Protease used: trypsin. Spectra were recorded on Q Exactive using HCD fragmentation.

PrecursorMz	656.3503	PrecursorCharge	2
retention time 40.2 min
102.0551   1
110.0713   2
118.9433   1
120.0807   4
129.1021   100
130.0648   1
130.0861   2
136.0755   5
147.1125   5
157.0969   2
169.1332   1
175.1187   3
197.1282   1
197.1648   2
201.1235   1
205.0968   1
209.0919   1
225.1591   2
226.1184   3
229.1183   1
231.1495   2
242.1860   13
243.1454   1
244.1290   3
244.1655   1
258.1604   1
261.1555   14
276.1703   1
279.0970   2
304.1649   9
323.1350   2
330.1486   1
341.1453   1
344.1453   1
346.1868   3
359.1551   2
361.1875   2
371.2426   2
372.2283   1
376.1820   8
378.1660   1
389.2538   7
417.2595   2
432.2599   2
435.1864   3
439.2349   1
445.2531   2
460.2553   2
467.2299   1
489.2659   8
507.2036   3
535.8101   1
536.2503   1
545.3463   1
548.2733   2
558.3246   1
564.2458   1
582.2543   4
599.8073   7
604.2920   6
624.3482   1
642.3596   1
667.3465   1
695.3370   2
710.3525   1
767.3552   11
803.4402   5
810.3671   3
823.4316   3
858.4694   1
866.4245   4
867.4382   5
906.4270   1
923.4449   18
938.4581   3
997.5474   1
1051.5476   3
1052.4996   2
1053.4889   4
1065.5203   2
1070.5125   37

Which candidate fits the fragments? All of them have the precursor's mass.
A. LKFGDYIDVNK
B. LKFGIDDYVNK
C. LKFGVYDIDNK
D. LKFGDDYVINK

C: LKFGVYDIDNK.

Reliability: 0.99
Peaks accounted for:
mz,ion
120.0807,Imm-F
129.1021,y1-18
130.0861,y1-17
136.0755,Imm-Y
147.1125,y1
157.0969,internal GV
201.1235,internal DI-28
205.0968,internal FG
225.1591,b2-17
229.1183,internal DI
242.1860,b2
243.1454,y2-18
244.1290,y2-17
261.1555,y2
276.1703,internal KF
279.0970,internal YD
304.1649,internal FGV
344.1453,internal DID
359.1551,y3-17
371.2426,b3-18
372.2283,b3-17
376.1820,y3
378.1660,internal VYD
389.2538,b3
432.2599,internal KFGV
435.1864,internal GVYD
467.2299,internal FGVY
489.2659,y4
507.2036,internal YDID
545.3463,b5
599.8073,y10^2
604.2920,y5
767.3552,y6
823.4316,b7
866.4245,y7
906.4270,y8-17
923.4449,y8
1051.5476,b9
1052.4996,y9-18
1053.4889,y9-17
1070.5125,y9